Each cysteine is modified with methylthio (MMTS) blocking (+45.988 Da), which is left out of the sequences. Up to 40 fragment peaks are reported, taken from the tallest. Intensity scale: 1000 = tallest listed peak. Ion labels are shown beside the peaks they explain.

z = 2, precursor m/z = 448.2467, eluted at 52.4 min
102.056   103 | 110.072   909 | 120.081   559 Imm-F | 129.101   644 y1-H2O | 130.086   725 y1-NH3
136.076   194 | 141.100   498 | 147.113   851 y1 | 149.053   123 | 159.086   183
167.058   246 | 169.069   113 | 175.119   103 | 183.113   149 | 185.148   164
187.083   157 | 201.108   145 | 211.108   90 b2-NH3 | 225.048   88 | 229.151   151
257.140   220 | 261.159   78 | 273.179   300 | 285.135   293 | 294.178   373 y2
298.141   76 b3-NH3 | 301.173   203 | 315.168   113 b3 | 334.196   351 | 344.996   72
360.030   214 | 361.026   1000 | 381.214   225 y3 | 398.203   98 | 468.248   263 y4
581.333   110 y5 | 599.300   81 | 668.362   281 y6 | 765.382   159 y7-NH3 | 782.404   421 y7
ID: INSLSSFK (confidence 99%)
Precursor error: -2.5 ppm | Explained intensity: 44% | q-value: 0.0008 | Source protein: Collagen alpha-2(VI) chain (COL6A2, P15988) | Location: 681-688 | Neutral mass: 894.479 Da | Residues whose order the peaks leave open: none

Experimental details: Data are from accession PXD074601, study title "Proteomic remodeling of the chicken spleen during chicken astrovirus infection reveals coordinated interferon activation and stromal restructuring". The sample under study is from Gallus gallus. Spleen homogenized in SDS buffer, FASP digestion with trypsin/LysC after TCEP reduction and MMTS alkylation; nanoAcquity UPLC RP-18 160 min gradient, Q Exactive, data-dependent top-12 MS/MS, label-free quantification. The sample: strain: specific-pathogen-free White Leghorn; material: spleen; time: 4 days post-infection. Proteins were subjected to digestion with trypsin. Acquisition was done on Q Exactive.